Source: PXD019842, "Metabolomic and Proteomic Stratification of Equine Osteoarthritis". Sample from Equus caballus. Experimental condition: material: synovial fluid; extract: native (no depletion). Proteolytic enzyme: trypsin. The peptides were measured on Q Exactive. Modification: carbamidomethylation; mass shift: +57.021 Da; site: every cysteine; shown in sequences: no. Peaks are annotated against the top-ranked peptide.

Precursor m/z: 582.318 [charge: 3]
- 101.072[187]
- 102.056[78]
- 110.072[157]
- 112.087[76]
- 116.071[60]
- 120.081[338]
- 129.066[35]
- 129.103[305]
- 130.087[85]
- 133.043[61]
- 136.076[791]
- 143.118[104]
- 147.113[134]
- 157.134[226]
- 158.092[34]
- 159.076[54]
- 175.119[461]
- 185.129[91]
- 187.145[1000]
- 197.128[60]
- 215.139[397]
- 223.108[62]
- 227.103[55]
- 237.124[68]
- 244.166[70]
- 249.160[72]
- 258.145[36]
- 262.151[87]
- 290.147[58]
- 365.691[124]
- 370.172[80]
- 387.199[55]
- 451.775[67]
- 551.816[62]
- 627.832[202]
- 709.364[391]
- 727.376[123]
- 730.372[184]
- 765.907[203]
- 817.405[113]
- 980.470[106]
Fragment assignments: 175.119 -> y1 +R, 290.147 -> y2 +D, 387.199 -> y3 +P, 627.832 -> y12++, 709.364 -> y13++ +Y, 765.907 -> y14++ +I, 215.139 -> b2 +TL, 158.092 -> y1-NH3, 370.172 -> y3-NH3, 197.128 -> b2-H2O, 187.145 -> a2, 159.076 -> AS internal, 112.087 -> immonium R-NH3, 136.076 -> immonium Y
Rank 1: TLIYATN(-nh3)KRASGVPDR (confidence 0.35)
Neutral mass: 1743.932 Da